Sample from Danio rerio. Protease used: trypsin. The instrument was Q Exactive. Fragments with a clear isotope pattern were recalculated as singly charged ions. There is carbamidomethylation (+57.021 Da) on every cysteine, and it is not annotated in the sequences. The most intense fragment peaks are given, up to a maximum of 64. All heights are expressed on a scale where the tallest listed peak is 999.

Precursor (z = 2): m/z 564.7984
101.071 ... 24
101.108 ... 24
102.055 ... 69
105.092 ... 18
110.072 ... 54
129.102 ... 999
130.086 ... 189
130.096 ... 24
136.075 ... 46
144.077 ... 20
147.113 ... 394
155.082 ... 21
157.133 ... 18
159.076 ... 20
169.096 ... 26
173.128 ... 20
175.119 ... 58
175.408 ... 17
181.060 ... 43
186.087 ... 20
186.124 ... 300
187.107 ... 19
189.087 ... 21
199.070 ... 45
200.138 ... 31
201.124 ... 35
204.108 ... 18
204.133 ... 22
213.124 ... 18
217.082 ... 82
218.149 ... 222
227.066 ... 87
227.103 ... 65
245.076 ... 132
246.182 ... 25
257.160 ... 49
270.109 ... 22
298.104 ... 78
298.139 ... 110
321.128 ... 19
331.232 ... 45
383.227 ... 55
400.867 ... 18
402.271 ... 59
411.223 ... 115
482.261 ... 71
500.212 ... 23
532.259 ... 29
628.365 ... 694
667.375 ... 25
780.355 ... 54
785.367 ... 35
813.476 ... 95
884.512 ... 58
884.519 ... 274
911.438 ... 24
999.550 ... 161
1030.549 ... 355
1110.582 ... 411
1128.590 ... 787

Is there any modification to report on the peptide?
No, nothing to report.

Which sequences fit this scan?
EDAGKPEALAK
Posterior probability: 0.99

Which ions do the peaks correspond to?
129.102 y1-H2O; 1128.590 precursor; 628.365 y6; 147.113 y1; 884.519 y9; 218.149 y2; 130.086 y1-NH3; 999.550 y10; 245.076 b2; 411.223 internal PEAL; 298.139 internal PEA; 813.476 y8; 227.066 b2-H2O; 217.082 a2; 298.104 b3-H2O; 482.261 internal PEALA; 102.055 a1; 402.271 y4; 780.355 b8-H2O; 257.160 internal AGK; 331.232 y3; 201.124 y2-NH3; 200.138 y2-H2O; 911.438 b9; 101.108 imm K

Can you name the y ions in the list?
y1, y2, y3, y4, y6, y8, y9 and y10.